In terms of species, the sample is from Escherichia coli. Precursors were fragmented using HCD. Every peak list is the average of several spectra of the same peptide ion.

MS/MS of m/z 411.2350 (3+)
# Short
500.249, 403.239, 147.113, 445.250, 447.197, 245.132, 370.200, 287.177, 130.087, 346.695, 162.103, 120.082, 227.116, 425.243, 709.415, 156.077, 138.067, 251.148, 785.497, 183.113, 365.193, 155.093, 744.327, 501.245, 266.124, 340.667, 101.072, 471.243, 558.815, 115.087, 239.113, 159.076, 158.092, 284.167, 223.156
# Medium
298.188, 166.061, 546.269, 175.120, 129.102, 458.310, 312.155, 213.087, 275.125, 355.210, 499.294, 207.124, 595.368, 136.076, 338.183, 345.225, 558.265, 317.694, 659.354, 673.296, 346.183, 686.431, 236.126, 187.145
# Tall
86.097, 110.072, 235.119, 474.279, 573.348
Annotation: {"147.113": "y1 +K", "474.279": "y4 +GNR", "573.348": "y5 +V", "287.177": "y5^2+", "686.431": "y6 +L", "785.497": "y7 +V", "499.294": "y9^2+ +PD", "235.119": "b2 +PH", "447.197": "b4 +PD", "546.269": "b5 +V", "659.354": "b6 +L", "129.102": "y1-H2O", "130.087": "y1-NH3", "558.815": "y10-H2O^2+", "207.124": "a2", "213.087": "int(PD)", "312.155": "int(PDV)", "425.243": "int(PDVL)", "86.097": "imm(L/I)", "110.072": "imm(H)", "236.126": "b2 iso1"}
Proposed sequence: PHPDVLVGNRK
Est. probability: 99%
Molecular formula: C54H90N18O15
Residues whose order the peaks leave open: P1-H2, P3-D4, G8-R10